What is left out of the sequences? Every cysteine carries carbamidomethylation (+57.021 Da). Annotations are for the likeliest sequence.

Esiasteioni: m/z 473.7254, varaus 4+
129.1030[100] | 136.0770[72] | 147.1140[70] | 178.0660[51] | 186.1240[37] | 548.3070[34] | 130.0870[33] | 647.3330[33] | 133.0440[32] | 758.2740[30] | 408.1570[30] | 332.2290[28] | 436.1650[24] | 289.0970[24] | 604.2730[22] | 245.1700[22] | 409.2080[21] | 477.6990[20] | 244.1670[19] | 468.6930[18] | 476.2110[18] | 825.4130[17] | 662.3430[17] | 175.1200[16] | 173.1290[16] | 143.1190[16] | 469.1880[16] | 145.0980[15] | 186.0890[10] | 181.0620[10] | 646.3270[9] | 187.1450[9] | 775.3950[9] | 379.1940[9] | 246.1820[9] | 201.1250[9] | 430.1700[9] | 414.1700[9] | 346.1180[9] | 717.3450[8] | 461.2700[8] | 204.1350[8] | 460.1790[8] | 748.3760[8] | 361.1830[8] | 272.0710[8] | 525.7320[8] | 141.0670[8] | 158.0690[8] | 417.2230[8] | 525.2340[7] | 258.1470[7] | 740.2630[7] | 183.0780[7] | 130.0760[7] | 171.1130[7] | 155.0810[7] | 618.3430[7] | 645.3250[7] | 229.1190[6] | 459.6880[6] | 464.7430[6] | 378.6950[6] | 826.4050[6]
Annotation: y1-H2O at 129.1030 | y1-NH3 at 130.0870 | a1 at 133.0440 | imm(Y) at 136.0770 | y1 at 147.1140 | int GGA at 186.0890 | b2-NH3 at 272.0710 | b2 at 289.0970 | y3 at 332.2290 | b3 at 346.1180 | y4 at 461.2700 | b10-H2O(2+) at 468.6930 | b10-NH3(2+) at 469.1880 | b10(2+) at 477.6990 | b11-H2O(2+) at 525.2340 | b11-NH3(2+) at 525.7320 | y5 at 548.3070 | y6-NH3 at 645.3250 | y6 at 662.3430 | y7 at 825.4130
Proposed peptide: CQGGANAGHTIYNSEGKK
Assignment confidence: very high, 99%
Elemental formula: C77H122N26O28S
Calculated mass: 1890.8643 Da
Precursor error: +4.3 ppm
Intensity explained: 47%
Bond coverage: 9 of 17
Protein: Adenylosuccinate synthetase, chloroplastic (PURA, Q96529)
Protein positions: 98-115
Organism: Arabidopsis thaliana

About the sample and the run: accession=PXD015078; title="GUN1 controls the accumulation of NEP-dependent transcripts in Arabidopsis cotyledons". The sample was taken from Arabidopsis thaliana. Sample conditions: strain: Col-0; genotype: wild type; material: seedlings (cotyledons); treatment: lincomycin; time: 6 days after sowing; extract: soluble protein fraction. Digest: trypsin. Measured on Q Exactive.